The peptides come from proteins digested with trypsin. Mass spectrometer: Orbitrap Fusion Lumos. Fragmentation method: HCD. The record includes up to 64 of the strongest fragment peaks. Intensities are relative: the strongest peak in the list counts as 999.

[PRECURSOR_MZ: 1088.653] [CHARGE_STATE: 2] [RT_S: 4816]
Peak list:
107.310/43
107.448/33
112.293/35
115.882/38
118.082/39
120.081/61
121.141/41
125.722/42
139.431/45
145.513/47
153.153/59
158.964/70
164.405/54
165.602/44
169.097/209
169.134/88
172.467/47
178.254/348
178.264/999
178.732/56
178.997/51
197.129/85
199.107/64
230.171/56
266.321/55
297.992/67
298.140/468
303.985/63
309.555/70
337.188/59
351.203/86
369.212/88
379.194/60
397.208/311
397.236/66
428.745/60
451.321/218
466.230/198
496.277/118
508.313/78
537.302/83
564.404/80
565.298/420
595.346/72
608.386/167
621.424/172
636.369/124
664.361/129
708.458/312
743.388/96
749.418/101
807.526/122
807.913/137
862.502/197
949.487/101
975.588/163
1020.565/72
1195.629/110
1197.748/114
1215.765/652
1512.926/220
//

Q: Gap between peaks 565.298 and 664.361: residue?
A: The distance between the peaks is 99.063, which fits the residue mass of valine (V), 99.068.

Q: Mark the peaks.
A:
* 169.134 = a2
* 197.129 = b2
* 298.140 = int PAE
* 337.188 = int PAPA
* 397.208 = int PAEV
* 451.321 = y1
* 466.230 = int PAPAE
* 508.313 = int PPTLV
* 537.302 = a6
* 564.404 = y2
* 565.298 = b6
* 595.346 = int PPTLVS
* 608.386 = y9²⁺
* 621.424 = y3
* 636.369 = a7
* 664.361 = b7
* 708.458 = y4
* 807.526 = y5
* 1197.748 = y9-H2O
* 1215.765 = y9
* 1512.926 = y12

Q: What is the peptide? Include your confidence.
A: VPAPAEVPVTPPTLVSGLK(tmtpro)
Posterior probability: 0.99
Other candidates: -

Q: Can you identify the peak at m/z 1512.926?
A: m/z 1512.926 corresponds to y12, i.e. the last 12 residues (PVTPPTLVSGLK), charge 1+.

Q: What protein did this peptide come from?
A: Titin (Ttn, A2ASS6), residues 935 to 953.

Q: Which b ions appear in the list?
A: b2, b6 and b7.